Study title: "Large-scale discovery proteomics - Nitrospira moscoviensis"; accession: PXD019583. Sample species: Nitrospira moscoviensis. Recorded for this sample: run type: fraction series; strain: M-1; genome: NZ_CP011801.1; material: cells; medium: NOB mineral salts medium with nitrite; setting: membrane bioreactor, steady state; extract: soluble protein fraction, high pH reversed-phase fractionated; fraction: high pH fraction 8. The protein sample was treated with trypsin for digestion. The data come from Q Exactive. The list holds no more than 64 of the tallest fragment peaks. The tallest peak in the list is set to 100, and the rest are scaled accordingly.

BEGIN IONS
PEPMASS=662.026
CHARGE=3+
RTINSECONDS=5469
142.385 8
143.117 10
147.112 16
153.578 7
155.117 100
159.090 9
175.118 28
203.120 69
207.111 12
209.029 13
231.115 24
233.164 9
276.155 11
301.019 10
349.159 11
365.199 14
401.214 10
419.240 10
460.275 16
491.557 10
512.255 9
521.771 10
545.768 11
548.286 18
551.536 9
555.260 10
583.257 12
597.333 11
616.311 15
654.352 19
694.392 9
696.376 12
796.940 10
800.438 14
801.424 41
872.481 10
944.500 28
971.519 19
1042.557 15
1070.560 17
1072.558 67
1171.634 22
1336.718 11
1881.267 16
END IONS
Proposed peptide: KVEQMLAAAAGLFGHLAEK
Assignment confidence: 0.99
Theoretical neutral mass: 1983.0612 Da; Backbone bonds with an ion: 12 of 18; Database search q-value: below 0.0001; Source protein: DNA 3'-5' helicase (NITMOv2_2264, A0A0K2GCJ6); Residues: 253-271; Neutral mass: 1983.056 Da
Interpreted peaks:
147.112 → y1+
276.155 → y2+
365.199 → b6++
401.214 → y7++
460.275 → y4+
597.333 → y5+
616.311 → b5+
654.352 → y6+
800.438 → b7+
801.424 → y7+
971.519 → y9+
1042.557 → y10+
1070.560 → b11+
Looks chimeric with: VMFSPNHVGAPWLEMIR, charge 3, m/z 662.00; its peaks: y1+ 175.118, b2+ 231.115, y3+ 419.240, y4+ 548.286, y7+ 944.500, y9+ 1072.558